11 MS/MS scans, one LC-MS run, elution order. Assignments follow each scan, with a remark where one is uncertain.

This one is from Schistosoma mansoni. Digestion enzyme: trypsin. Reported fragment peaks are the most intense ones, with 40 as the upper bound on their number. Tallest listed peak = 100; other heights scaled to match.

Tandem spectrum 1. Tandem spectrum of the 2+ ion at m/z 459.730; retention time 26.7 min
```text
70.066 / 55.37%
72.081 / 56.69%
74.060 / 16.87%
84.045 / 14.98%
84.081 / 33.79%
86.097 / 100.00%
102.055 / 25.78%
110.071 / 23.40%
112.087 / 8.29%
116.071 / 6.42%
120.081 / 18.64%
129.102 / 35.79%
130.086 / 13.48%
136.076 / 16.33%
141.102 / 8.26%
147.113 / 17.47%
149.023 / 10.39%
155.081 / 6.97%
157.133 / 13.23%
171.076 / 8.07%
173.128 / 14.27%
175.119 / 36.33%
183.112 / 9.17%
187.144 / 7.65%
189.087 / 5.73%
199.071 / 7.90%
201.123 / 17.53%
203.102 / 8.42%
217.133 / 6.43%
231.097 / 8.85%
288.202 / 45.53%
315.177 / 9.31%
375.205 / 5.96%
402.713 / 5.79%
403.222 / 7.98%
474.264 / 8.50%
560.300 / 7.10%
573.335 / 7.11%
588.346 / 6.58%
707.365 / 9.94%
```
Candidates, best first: {"ESEVADLR": "near certain"}
Interpreted peaks:
```text
70.066 / 55.37% [unknown]
72.081 / 56.69% [imm. V]
74.060 / 16.87% [unknown]
84.045 / 14.98% [imm. E-H2O]
84.081 / 33.79% [unknown]
86.097 / 100.00% [imm. L/I]
102.055 / 25.78% [a(1)]
110.071 / 23.40% [unknown]
112.087 / 8.29% [imm. R-NH3]
116.071 / 6.42% [unknown]
120.081 / 18.64% [unknown]
129.102 / 35.79% [unknown]
130.086 / 13.48% [unknown]
136.076 / 16.33% [unknown]
141.102 / 8.26% [unknown]
147.113 / 17.47% [unknown]
149.023 / 10.39% [unknown]
155.081 / 6.97% [unknown]
157.133 / 13.23% [unknown]
171.076 / 8.07% [unknown]
173.128 / 14.27% [unknown]
175.119 / 36.33% [y(1)]
183.112 / 9.17% [unknown]
187.144 / 7.65% [unknown]
189.087 / 5.73% [a(2)]
199.071 / 7.90% [b(2)-H2O]
201.123 / 17.53% [unknown]
203.102 / 8.42% [unknown]
217.133 / 6.43% [unknown]
231.097 / 8.85% [unknown]
288.202 / 45.53% [y(2)]
315.177 / 9.31% [unknown]
375.205 / 5.96% [unknown]
402.713 / 5.79% [unknown]
403.222 / 7.98% [y(3)]
474.264 / 8.50% [y(4)]
560.300 / 7.10% [unknown]
573.335 / 7.11% [y(5)]
588.346 / 6.58% [unknown]
707.365 / 9.94% [unknown]
```

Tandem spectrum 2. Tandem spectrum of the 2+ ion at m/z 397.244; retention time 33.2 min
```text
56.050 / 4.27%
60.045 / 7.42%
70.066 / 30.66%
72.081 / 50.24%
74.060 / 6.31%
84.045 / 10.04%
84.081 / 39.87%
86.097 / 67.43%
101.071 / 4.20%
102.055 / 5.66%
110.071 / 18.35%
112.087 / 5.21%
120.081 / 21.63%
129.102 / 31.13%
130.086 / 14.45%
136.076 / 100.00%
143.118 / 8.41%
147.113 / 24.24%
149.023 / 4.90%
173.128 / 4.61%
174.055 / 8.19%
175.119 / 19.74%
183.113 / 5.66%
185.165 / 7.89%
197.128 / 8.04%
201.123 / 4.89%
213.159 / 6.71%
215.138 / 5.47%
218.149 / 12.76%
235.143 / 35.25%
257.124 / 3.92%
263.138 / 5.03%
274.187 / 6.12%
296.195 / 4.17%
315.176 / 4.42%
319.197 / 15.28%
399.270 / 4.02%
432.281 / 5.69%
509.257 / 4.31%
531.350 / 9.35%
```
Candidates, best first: {"YVVLTAK": "near certain"}
Interpreted peaks:
```text
56.050 / 4.27% [unknown]
60.045 / 7.42% [unknown]
70.066 / 30.66% [unknown]
72.081 / 50.24% [imm. V]
74.060 / 6.31% [imm. T]
84.045 / 10.04% [unknown]
84.081 / 39.87% [imm. K-NH3]
86.097 / 67.43% [imm. L/I]
101.071 / 4.20% [unknown]
102.055 / 5.66% [unknown]
110.071 / 18.35% [unknown]
112.087 / 5.21% [unknown]
120.081 / 21.63% [unknown]
129.102 / 31.13% [y(1)-H2O]
130.086 / 14.45% [y(1)-NH3]
136.076 / 100.00% [imm. Y]
143.118 / 8.41% [unknown]
147.113 / 24.24% [y(1)]
149.023 / 4.90% [unknown]
173.128 / 4.61% [unknown]
174.055 / 8.19% [unknown]
175.119 / 19.74% [unknown]
183.113 / 5.66% [unknown]
185.165 / 7.89% [int VL-CO]
197.128 / 8.04% [int LT-H2O]
201.123 / 4.89% [y(2)-NH3]
213.159 / 6.71% [int VL]
215.138 / 5.47% [int LT]
218.149 / 12.76% [y(2)]
235.143 / 35.25% [a(2)]
257.124 / 3.92% [unknown]
263.138 / 5.03% [b(2)]
274.187 / 6.12% [unknown]
296.195 / 4.17% [unknown]
315.176 / 4.42% [unknown]
319.197 / 15.28% [y(3)]
399.270 / 4.02% [unknown]
432.281 / 5.69% [y(4)]
509.257 / 4.31% [unknown]
531.350 / 9.35% [y(5)]
```

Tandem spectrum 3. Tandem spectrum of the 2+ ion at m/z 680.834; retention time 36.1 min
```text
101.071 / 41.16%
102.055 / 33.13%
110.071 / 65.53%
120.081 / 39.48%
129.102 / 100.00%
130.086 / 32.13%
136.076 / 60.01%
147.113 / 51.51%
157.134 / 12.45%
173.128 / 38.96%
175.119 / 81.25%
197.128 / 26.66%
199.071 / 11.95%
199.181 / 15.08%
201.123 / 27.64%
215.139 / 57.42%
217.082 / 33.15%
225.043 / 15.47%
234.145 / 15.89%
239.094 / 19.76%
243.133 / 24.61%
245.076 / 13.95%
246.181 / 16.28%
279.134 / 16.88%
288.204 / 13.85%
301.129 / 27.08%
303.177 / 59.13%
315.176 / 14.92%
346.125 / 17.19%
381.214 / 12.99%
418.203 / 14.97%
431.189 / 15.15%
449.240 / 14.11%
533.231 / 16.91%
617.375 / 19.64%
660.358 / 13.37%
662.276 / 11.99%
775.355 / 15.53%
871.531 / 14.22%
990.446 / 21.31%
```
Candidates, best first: {"LEENSQAEVDVK": "very likely"}
Interpreted peaks:
```text
101.071 / 41.16% [imm. Q]
102.055 / 33.13% [imm. E]
110.071 / 65.53% [unknown]
120.081 / 39.48% [unknown]
129.102 / 100.00% [y(1)-H2O]
130.086 / 32.13% [y(1)-NH3]
136.076 / 60.01% [unknown]
147.113 / 51.51% [y(1)]
157.134 / 12.45% [unknown]
173.128 / 38.96% [unknown]
175.119 / 81.25% [unknown]
197.128 / 26.66% [unknown]
199.071 / 11.95% [unknown]
199.181 / 15.08% [unknown]
201.123 / 27.64% [unknown]
215.139 / 57.42% [a(2)]
217.082 / 33.15% [unknown]
225.043 / 15.47% [unknown]
234.145 / 15.89% [unknown]
239.094 / 19.76% [unknown]
243.133 / 24.61% [b(2)]
245.076 / 13.95% [unknown]
246.181 / 16.28% [y(2)]
279.134 / 16.88% [unknown]
288.204 / 13.85% [unknown]
301.129 / 27.08% [unknown]
303.177 / 59.13% [unknown]
315.176 / 14.92% [unknown]
346.125 / 17.19% [unknown]
381.214 / 12.99% [unknown]
418.203 / 14.97% [unknown]
431.189 / 15.15% [unknown]
449.240 / 14.11% [unknown]
533.231 / 16.91% [unknown]
617.375 / 19.64% [unknown]
660.358 / 13.37% [y(6)]
662.276 / 11.99% [unknown]
775.355 / 15.53% [unknown]
871.531 / 14.22% [unknown]
990.446 / 21.31% [unknown]
```

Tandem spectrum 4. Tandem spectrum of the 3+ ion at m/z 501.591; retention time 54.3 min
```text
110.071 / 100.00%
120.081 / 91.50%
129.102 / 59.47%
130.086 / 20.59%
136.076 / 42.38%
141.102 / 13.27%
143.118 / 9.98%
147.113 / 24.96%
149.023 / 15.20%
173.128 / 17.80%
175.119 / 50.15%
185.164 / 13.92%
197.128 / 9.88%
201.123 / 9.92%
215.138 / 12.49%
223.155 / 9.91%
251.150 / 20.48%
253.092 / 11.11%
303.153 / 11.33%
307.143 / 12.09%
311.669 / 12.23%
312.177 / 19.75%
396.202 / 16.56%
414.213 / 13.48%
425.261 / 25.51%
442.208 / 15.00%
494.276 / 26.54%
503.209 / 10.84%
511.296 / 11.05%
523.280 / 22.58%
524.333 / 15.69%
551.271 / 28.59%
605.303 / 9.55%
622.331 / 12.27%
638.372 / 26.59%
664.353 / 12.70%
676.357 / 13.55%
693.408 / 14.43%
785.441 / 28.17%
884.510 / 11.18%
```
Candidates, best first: {"HLYHLLYQQC(cam)K": "near certain"}
Interpreted peaks:
```text
110.071 / 100.00% [imm. H]
120.081 / 91.50% [unknown]
129.102 / 59.47% [y(1)-H2O]
130.086 / 20.59% [y(1)-NH3]
136.076 / 42.38% [imm. Y]
141.102 / 13.27% [unknown]
143.118 / 9.98% [unknown]
147.113 / 24.96% [y(1)]
149.023 / 15.20% [unknown]
173.128 / 17.80% [unknown]
175.119 / 50.15% [unknown]
185.164 / 13.92% [unknown]
197.128 / 9.88% [unknown]
201.123 / 9.92% [unknown]
215.138 / 12.49% [unknown]
223.155 / 9.91% [a(2)]
251.150 / 20.48% [b(2)]
253.092 / 11.11% [unknown]
303.153 / 11.33% [unknown]
307.143 / 12.09% [y(2)]
311.669 / 12.23% [unknown]
312.177 / 19.75% [unknown]
396.202 / 16.56% [b(3)-H2O]
414.213 / 13.48% [b(3)]
425.261 / 25.51% [unknown]
442.208 / 15.00% [unknown]
494.276 / 26.54% [unknown]
503.209 / 10.84% [unknown]
511.296 / 11.05% [unknown]
523.280 / 22.58% [a(4)]
524.333 / 15.69% [unknown]
551.271 / 28.59% [b(4)]
605.303 / 9.55% [unknown]
622.331 / 12.27% [unknown]
638.372 / 26.59% [unknown]
664.353 / 12.70% [b(5)]
676.357 / 13.55% [unknown]
693.408 / 14.43% [unknown]
785.441 / 28.17% [unknown]
884.510 / 11.18% [unknown]
```

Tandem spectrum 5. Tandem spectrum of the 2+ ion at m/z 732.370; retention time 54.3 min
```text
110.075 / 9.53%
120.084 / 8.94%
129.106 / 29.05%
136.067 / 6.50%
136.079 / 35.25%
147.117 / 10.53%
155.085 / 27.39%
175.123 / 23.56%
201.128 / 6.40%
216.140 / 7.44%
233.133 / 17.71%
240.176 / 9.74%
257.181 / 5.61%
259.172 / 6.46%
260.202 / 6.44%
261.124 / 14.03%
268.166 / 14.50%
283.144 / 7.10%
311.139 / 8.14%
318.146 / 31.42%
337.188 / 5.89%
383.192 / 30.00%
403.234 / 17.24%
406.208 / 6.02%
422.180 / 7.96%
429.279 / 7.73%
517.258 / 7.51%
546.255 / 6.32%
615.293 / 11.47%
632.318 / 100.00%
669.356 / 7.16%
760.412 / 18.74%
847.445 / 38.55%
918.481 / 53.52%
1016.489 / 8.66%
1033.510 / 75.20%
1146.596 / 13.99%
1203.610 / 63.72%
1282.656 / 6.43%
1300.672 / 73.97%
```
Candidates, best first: {"YPGIDASKPISC(cam)R": "near certain"}
Interpreted peaks:
```text
110.075 / 9.53% [unknown]
120.084 / 8.94% [unknown]
129.106 / 29.05% [unknown]
136.067 / 6.50% [unknown]
136.079 / 35.25% [unknown]
147.117 / 10.53% [unknown]
155.085 / 27.39% [unknown]
175.123 / 23.56% [unknown]
201.128 / 6.40% [unknown]
216.140 / 7.44% [unknown]
233.133 / 17.71% [unknown]
240.176 / 9.74% [unknown]
257.181 / 5.61% [unknown]
259.172 / 6.46% [unknown]
260.202 / 6.44% [unknown]
261.124 / 14.03% [b(2)]
268.166 / 14.50% [int PGI]
283.144 / 7.10% [unknown]
311.139 / 8.14% [unknown]
318.146 / 31.42% [b(3)]
337.188 / 5.89% [unknown]
383.192 / 30.00% [int PGID]
403.234 / 17.24% [unknown]
406.208 / 6.02% [unknown]
422.180 / 7.96% [y(3)]
429.279 / 7.73% [unknown]
517.258 / 7.51% [y(9)^2+]
546.255 / 6.32% [b(5)]
615.293 / 11.47% [y(5)-NH3]
632.318 / 100.00% [y(5)]
669.356 / 7.16% [unknown]
760.412 / 18.74% [y(6)]
847.445 / 38.55% [y(7)]
918.481 / 53.52% [y(8)]
1016.489 / 8.66% [y(9)-NH3]
1033.510 / 75.20% [y(9)]
1146.596 / 13.99% [y(10)]
1203.610 / 63.72% [y(11)]
1282.656 / 6.43% [y(12)-H2O]
1300.672 / 73.97% [y(12)]
```

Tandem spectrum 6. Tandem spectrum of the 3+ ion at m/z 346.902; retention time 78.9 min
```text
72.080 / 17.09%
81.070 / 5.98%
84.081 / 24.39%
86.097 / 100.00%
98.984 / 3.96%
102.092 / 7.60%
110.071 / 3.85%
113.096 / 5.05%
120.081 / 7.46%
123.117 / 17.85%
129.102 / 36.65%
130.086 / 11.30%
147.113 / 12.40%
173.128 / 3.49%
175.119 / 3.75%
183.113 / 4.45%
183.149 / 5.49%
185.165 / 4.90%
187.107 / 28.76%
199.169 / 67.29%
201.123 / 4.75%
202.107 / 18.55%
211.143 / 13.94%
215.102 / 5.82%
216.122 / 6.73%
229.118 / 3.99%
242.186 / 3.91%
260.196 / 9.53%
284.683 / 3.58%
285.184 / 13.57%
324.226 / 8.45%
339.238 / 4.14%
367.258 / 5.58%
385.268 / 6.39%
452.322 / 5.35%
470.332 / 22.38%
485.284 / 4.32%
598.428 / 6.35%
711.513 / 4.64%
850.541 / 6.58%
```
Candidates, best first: {"LDVIKPLLK": "near certain"}
Interpreted peaks:
```text
72.080 / 17.09% [imm. V]
81.070 / 5.98% [unknown]
84.081 / 24.39% [imm. K-NH3]
86.097 / 100.00% [imm. L/I]
98.984 / 3.96% [unknown]
102.092 / 7.60% [unknown]
110.071 / 3.85% [unknown]
113.096 / 5.05% [unknown]
120.081 / 7.46% [unknown]
123.117 / 17.85% [unknown]
129.102 / 36.65% [y(1)-H2O]
130.086 / 11.30% [y(1)-NH3]
147.113 / 12.40% [y(1)]
173.128 / 3.49% [unknown]
175.119 / 3.75% [unknown]
183.113 / 4.45% [unknown]
183.149 / 5.49% [unknown]
185.165 / 4.90% [unknown]
187.107 / 28.76% [unknown]
199.169 / 67.29% [unknown]
201.123 / 4.75% [a(2)]
202.107 / 18.55% [unknown]
211.143 / 13.94% [unknown]
215.102 / 5.82% [unknown]
216.122 / 6.73% [unknown]
229.118 / 3.99% [b(2)]
242.186 / 3.91% [y(2)-H2O]
260.196 / 9.53% [y(2)]
284.683 / 3.58% [unknown]
285.184 / 13.57% [b(5)^2+]
324.226 / 8.45% [int PLL]
339.238 / 4.14% [int IKP]
367.258 / 5.58% [unknown]
385.268 / 6.39% [unknown]
452.322 / 5.35% [y(4)-H2O]
470.332 / 22.38% [y(4)]
485.284 / 4.32% [unknown]
598.428 / 6.35% [y(5)]
711.513 / 4.64% [y(6)]
850.541 / 6.58% [unknown]
```

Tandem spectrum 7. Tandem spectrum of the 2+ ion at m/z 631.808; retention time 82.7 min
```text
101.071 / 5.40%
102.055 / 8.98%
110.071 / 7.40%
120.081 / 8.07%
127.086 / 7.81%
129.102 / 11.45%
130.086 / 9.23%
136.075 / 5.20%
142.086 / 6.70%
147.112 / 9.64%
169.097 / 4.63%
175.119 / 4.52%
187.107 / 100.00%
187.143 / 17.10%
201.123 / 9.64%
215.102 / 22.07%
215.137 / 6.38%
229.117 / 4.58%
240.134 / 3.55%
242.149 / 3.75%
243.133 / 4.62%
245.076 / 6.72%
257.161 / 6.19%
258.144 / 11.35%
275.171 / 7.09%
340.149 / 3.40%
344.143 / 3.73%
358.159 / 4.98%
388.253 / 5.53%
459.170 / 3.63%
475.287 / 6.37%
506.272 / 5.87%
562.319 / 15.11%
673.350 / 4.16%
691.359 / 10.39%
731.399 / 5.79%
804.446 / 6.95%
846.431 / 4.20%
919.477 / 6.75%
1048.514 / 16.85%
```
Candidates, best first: {"DVEDLESSLQK": "near certain"}
Interpreted peaks:
```text
101.071 / 5.40% [imm. Q]
102.055 / 8.98% [imm. E]
110.071 / 7.40% [unknown]
120.081 / 8.07% [unknown]
127.086 / 7.81% [unknown]
129.102 / 11.45% [y(1)-H2O]
130.086 / 9.23% [y(1)-NH3]
136.075 / 5.20% [unknown]
142.086 / 6.70% [unknown]
147.112 / 9.64% [y(1)]
169.097 / 4.63% [unknown]
175.119 / 4.52% [unknown]
187.107 / 100.00% [a(2)]
187.143 / 17.10% [unknown]
201.123 / 9.64% [int SL]
215.102 / 22.07% [b(2)]
215.137 / 6.38% [int LE-CO]
229.117 / 4.58% [int VE]
240.134 / 3.55% [unknown]
242.149 / 3.75% [int LQ]
243.133 / 4.62% [int LE]
245.076 / 6.72% [int ED]
257.161 / 6.19% [y(2)-H2O]
258.144 / 11.35% [y(2)-NH3]
275.171 / 7.09% [y(2)]
340.149 / 3.40% [int EDL-H2O]
344.143 / 3.73% [b(3)]
358.159 / 4.98% [int EDL]
388.253 / 5.53% [y(3)]
459.170 / 3.63% [b(4)]
475.287 / 6.37% [y(4)]
506.272 / 5.87% [unknown]
562.319 / 15.11% [y(5)]
673.350 / 4.16% [y(6)-H2O]
691.359 / 10.39% [y(6)]
731.399 / 5.79% [unknown]
804.446 / 6.95% [y(7)]
846.431 / 4.20% [unknown]
919.477 / 6.75% [y(8)]
1048.514 / 16.85% [y(9)]
```

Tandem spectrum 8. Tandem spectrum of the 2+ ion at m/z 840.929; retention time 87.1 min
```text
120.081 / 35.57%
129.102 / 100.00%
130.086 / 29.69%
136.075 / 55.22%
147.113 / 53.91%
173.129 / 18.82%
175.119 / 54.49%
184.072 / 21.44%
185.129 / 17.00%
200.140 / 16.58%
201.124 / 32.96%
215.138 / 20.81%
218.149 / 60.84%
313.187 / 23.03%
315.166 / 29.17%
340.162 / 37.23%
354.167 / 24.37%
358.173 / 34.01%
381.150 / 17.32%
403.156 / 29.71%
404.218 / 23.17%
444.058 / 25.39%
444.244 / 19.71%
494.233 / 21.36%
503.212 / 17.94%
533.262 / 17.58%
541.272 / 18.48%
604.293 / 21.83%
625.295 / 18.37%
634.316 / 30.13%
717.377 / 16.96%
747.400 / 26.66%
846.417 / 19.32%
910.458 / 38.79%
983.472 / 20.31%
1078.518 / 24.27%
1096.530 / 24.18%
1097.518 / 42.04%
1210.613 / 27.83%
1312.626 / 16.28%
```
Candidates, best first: {"GVNSIINHELAEADAK": "near certain"}
Interpreted peaks:
```text
120.081 / 35.57% [unknown]
129.102 / 100.00% [a(2)]
130.086 / 29.69% [y(1)-NH3]
136.075 / 55.22% [unknown]
147.113 / 53.91% [y(1)]
173.129 / 18.82% [unknown]
175.119 / 54.49% [unknown]
184.072 / 21.44% [unknown]
185.129 / 17.00% [int LA]
200.140 / 16.58% [y(2)-H2O]
201.124 / 32.96% [y(2)-NH3]
215.138 / 20.81% [unknown]
218.149 / 60.84% [y(2)]
313.187 / 23.03% [unknown]
315.166 / 29.17% [y(3)-H2O]
340.162 / 37.23% [b(4)-H2O]
354.167 / 24.37% [unknown]
358.173 / 34.01% [b(4)]
381.150 / 17.32% [int NHE]
403.156 / 29.71% [unknown]
404.218 / 23.17% [y(4)]
444.058 / 25.39% [unknown]
444.244 / 19.71% [unknown]
494.233 / 21.36% [int INHE]
503.212 / 17.94% [unknown]
533.262 / 17.58% [y(5)]
541.272 / 18.48% [unknown]
604.293 / 21.83% [y(6)]
625.295 / 18.37% [unknown]
634.316 / 30.13% [unknown]
717.377 / 16.96% [y(7)]
747.400 / 26.66% [unknown]
846.417 / 19.32% [y(8)]
910.458 / 38.79% [unknown]
983.472 / 20.31% [y(9)]
1078.518 / 24.27% [unknown]
1096.530 / 24.18% [unknown]
1097.518 / 42.04% [y(10)]
1210.613 / 27.83% [y(11)]
1312.626 / 16.28% [unknown]
```

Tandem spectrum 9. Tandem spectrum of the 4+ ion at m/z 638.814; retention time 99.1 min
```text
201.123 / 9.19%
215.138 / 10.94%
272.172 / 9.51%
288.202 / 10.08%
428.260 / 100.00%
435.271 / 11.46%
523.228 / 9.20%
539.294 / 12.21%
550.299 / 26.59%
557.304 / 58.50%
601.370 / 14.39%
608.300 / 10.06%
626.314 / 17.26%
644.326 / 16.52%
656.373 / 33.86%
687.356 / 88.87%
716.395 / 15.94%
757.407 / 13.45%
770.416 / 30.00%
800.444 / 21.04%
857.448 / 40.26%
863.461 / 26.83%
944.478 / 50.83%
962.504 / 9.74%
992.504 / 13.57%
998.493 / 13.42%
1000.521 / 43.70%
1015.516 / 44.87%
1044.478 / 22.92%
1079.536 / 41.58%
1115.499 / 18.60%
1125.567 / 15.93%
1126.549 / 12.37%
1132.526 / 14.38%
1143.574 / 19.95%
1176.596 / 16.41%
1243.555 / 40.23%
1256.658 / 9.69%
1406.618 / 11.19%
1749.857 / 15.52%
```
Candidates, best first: {"IDHGNHQNQAQYALTETLELEK": "toss-up"}
Interpreted peaks:
```text
201.123 / 9.19% [a(2)]
215.138 / 10.94% [unknown]
272.172 / 9.51% [unknown]
288.202 / 10.08% [unknown]
428.260 / 100.00% [unknown]
435.271 / 11.46% [unknown]
523.228 / 9.20% [unknown]
539.294 / 12.21% [unknown]
550.299 / 26.59% [unknown]
557.304 / 58.50% [unknown]
601.370 / 14.39% [unknown]
608.300 / 10.06% [unknown]
626.314 / 17.26% [unknown]
644.326 / 16.52% [unknown]
656.373 / 33.86% [unknown]
687.356 / 88.87% [unknown]
716.395 / 15.94% [unknown]
757.407 / 13.45% [unknown]
770.416 / 30.00% [unknown]
800.444 / 21.04% [unknown]
857.448 / 40.26% [unknown]
863.461 / 26.83% [unknown]
944.478 / 50.83% [unknown]
962.504 / 9.74% [y(8)]
992.504 / 13.57% [unknown]
998.493 / 13.42% [unknown]
1000.521 / 43.70% [unknown]
1015.516 / 44.87% [unknown]
1044.478 / 22.92% [unknown]
1079.536 / 41.58% [unknown]
1115.499 / 18.60% [b(10)]
1125.567 / 15.93% [unknown]
1126.549 / 12.37% [unknown]
1132.526 / 14.38% [unknown]
1143.574 / 19.95% [unknown]
1176.596 / 16.41% [unknown]
1243.555 / 40.23% [b(11)]
1256.658 / 9.69% [unknown]
1406.618 / 11.19% [b(12)]
1749.857 / 15.52% [unknown]
```

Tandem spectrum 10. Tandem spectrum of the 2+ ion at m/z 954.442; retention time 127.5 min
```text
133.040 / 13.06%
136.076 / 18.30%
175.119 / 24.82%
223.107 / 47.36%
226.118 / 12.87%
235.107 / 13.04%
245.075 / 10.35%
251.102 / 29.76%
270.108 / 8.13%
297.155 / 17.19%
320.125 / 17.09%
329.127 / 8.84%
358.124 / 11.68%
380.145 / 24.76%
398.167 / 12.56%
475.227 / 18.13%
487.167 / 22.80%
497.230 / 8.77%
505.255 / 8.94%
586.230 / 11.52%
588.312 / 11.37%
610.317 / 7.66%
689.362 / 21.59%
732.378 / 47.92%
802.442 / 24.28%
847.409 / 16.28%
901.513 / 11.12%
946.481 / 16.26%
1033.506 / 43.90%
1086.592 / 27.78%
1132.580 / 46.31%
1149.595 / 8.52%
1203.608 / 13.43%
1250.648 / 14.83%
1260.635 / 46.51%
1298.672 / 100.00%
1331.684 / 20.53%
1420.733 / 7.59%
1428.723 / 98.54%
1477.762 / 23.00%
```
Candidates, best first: {"DGFC(cam)PAGAVSVDNIC(cam)VAR": "near certain"}
Interpreted peaks:
```text
133.040 / 13.06% [unknown]
136.076 / 18.30% [unknown]
175.119 / 24.82% [y(1)]
223.107 / 47.36% [unknown]
226.118 / 12.87% [int PAG]
235.107 / 13.04% [unknown]
245.075 / 10.35% [unknown]
251.102 / 29.76% [unknown]
270.108 / 8.13% [unknown]
297.155 / 17.19% [int PAGA]
320.125 / 17.09% [b(3)]
329.127 / 8.84% [int C(cam)PA]
358.124 / 11.68% [unknown]
380.145 / 24.76% [unknown]
398.167 / 12.56% [unknown]
475.227 / 18.13% [unknown]
487.167 / 22.80% [unknown]
497.230 / 8.77% [unknown]
505.255 / 8.94% [y(4)]
586.230 / 11.52% [unknown]
588.312 / 11.37% [unknown]
610.317 / 7.66% [unknown]
689.362 / 21.59% [unknown]
732.378 / 47.92% [y(6)]
802.442 / 24.28% [unknown]
847.409 / 16.28% [y(7)]
901.513 / 11.12% [unknown]
946.481 / 16.26% [y(8)]
1033.506 / 43.90% [y(9)]
1086.592 / 27.78% [unknown]
1132.580 / 46.31% [y(10)]
1149.595 / 8.52% [unknown]
1203.608 / 13.43% [y(11)]
1250.648 / 14.83% [unknown]
1260.635 / 46.51% [y(12)]
1298.672 / 100.00% [unknown]
1331.684 / 20.53% [y(13)]
1420.733 / 7.59% [unknown]
1428.723 / 98.54% [y(14)]
1477.762 / 23.00% [unknown]
```

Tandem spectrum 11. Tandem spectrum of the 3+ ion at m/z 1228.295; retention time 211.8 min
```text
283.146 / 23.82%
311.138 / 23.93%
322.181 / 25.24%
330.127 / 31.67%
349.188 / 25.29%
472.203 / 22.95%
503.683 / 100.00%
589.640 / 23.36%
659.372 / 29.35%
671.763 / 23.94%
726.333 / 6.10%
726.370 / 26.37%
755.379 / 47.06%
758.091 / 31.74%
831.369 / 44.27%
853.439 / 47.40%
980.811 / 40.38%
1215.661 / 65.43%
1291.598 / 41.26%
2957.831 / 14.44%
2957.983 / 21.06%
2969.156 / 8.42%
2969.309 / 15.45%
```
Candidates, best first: {"YFVSSGIVTVNSDSSIQVLAEEAASLDQLDLNAVK": "toss-up"}
Interpreted peaks:
```text
283.146 / 23.82% [a(2)]
311.138 / 23.93% [b(2)]
322.181 / 25.24% [unknown]
330.127 / 31.67% [int AEE]
349.188 / 25.29% [unknown]
472.203 / 22.95% [int DQLD]
503.683 / 100.00% [unknown]
589.640 / 23.36% [unknown]
659.372 / 29.35% [y(6)]
671.763 / 23.94% [unknown]
726.333 / 6.10% [unknown]
726.370 / 26.37% [unknown]
755.379 / 47.06% [unknown]
758.091 / 31.74% [unknown]
831.369 / 44.27% [unknown]
853.439 / 47.40% [b(8)]
980.811 / 40.38% [unknown]
1215.661 / 65.43% [y(11)]
1291.598 / 41.26% [unknown]
2957.831 / 14.44% [unknown]
2957.983 / 21.06% [unknown]
2969.156 / 8.42% [unknown]
2969.309 / 15.45% [unknown]
```